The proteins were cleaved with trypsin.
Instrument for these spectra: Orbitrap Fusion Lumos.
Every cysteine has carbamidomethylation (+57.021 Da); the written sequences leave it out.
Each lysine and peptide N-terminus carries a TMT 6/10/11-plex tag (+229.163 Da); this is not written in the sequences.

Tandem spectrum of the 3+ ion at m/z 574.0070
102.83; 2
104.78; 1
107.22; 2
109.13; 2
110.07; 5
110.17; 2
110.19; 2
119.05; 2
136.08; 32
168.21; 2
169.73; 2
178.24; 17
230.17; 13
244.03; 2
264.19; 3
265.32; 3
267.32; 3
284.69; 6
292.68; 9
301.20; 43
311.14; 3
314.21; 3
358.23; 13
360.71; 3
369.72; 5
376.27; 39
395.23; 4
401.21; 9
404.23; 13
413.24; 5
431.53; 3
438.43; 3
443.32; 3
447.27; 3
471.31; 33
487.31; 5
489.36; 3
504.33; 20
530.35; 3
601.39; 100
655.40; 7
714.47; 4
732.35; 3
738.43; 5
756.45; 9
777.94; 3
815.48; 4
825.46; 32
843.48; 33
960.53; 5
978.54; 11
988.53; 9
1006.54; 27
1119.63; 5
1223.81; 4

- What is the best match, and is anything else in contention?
  QLPSTSYIPQK (0.99)

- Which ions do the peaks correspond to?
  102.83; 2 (?)
104.78; 1 (?)
107.22; 2 (?)
109.13; 2 (?)
110.07; 5 (?)
110.17; 2 (?)
110.19; 2 (?)
119.05; 2 (?)
136.08; 32 (immonium Y)
168.21; 2 (?)
169.73; 2 (?)
178.24; 17 (?)
230.17; 13 (intact tag)
244.03; 2 (?)
264.19; 3 (?)
265.32; 3 (?)
267.32; 3 (?)
284.69; 6 (?)
292.68; 9 (y3-17(2+))
301.20; 43 (y3(2+))
311.14; 3 (?)
314.21; 3 (?)
358.23; 13 (b1)
360.71; 3 (?)
369.72; 5 (?)
376.27; 39 (y1)
395.23; 4 (?)
401.21; 9 (?)
404.23; 13 (?)
413.24; 5 (?)
431.53; 3 (?)
438.43; 3 (?)
443.32; 3 (a2)
447.27; 3 (?)
471.31; 33 (b2)
487.31; 5 (y2-17)
489.36; 3 (?)
504.33; 20 (y2)
530.35; 3 (?)
601.39; 100 (y3)
655.40; 7 (b4)
714.47; 4 (y4)
732.35; 3 (?)
738.43; 5 (b5-18)
756.45; 9 (b5)
777.94; 3 (?)
815.48; 4 (a6)
825.46; 32 (b6-18)
843.48; 33 (b6)
960.53; 5 (?)
978.54; 11 (a7)
988.53; 9 (b7-18)
1006.54; 27 (b7)
1119.63; 5 (b8)
1223.81; 4 (?)

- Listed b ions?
  b1, b2, b4, b5, b6, b7 and b8.

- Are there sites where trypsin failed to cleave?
  None present.